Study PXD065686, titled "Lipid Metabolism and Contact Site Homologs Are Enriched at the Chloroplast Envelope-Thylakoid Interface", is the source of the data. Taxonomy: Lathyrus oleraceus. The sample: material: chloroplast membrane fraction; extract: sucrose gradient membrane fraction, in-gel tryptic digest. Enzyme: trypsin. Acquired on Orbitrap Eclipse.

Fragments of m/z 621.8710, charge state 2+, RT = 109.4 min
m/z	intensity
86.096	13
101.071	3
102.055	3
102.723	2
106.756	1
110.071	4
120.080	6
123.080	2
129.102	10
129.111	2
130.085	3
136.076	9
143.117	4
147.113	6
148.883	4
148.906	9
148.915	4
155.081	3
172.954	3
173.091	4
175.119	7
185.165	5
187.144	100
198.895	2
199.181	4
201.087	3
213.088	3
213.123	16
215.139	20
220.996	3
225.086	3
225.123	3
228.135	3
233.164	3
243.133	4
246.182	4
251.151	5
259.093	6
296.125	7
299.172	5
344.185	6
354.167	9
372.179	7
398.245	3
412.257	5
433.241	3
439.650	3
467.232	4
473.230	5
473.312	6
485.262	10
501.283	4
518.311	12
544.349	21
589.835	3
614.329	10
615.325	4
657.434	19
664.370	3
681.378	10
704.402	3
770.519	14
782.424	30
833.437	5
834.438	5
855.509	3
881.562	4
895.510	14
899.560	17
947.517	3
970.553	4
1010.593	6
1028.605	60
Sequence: TIEELIANLVK - 99%
Monoisotopic mass: 1241.7231 Da; Mass error: +3.5 ppm; Backbone bonds with an ion: 8 of 10; From protein: RING-type E3 ubiquitin transferase (KIW84_064611, A0A9D4WAR0); Protein's organism: Pisum sativum; Observed mass: 1241.727 Da
Ions assigned: 147.113 is y1; 246.182 is y2; 473.312 is y4; 544.349 is y5; 657.434 is y6; 770.519 is y7; 899.560 is y8; 1028.605 is y9; 215.139 is b2; 344.185 is b3; 473.230 is b4; 129.102 is y1-H2O; 130.085 is y1-NH3; 881.562 is y8-H2O; 1010.593 is y9-H2O; 681.378 is b6-H2O; 187.144 is a2; 225.123 is int(IE-H2O); 228.135 is int(NL); 243.133 is int(IE); 259.093 is int(EE); 299.172 is int(IAN); 354.167 is int(IEE-H2O); 372.179 is int(IEE); 398.245 is int(ANLV); 412.257 is int(LIAN); 485.262 is int(IEEL); 86.096 is immonium L/I; 102.055 is immonium E